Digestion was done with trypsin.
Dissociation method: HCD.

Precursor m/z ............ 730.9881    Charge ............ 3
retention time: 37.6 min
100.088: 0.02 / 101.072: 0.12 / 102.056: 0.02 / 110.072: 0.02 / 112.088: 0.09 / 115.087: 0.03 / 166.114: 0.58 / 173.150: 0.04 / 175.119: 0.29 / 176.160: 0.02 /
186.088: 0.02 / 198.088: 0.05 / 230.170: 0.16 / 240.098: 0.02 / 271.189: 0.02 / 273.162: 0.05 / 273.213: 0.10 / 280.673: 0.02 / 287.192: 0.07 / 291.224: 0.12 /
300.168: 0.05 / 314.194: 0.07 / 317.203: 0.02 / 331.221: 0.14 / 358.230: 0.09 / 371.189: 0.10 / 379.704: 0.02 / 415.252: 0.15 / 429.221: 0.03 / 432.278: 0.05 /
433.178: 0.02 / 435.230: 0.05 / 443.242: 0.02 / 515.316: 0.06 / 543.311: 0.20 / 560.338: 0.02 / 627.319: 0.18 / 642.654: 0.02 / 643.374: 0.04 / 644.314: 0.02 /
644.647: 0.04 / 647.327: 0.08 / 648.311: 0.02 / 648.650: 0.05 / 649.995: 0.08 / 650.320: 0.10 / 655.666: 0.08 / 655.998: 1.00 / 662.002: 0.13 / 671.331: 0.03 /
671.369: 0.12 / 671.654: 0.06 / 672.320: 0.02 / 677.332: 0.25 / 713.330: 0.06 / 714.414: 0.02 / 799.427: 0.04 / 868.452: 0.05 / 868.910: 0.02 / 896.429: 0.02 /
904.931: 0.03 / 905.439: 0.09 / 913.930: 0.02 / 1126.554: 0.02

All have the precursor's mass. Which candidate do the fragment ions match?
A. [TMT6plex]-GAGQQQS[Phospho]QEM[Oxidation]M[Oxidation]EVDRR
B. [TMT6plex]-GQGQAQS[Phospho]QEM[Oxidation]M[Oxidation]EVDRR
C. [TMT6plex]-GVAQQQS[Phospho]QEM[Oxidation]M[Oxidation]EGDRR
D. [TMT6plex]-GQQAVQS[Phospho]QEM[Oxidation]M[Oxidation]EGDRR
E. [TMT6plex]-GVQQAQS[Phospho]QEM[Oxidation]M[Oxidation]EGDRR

A. Match counts for b and y ions: 10 for A, 8 for B, 4 for C, 6 for D and 4 for E.

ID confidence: 99%
Explained peaks: 175.119 [y1 +R]; 331.221 [y2 +R]; 166.114 [y2++]; 273.162 [y4++ +VD]; 287.192 [b1 +[TMT6plex]-G]; 358.230 [b2 +A]; 415.252 [b3 +G]; 543.311 [b4 +Q]; 671.369 [b5 +Q]; 799.427 [b6 +Q]; 314.194 [y2-NH3]; 429.221 [y3-NH3]; 868.452 [b7-H3PO4]; 515.316 [a4]; 643.374 [a5]; 101.072 [Imm-Q]; 102.056 [Imm-E]; 112.088 [Imm-R-NH3]; 230.170 [whole tag]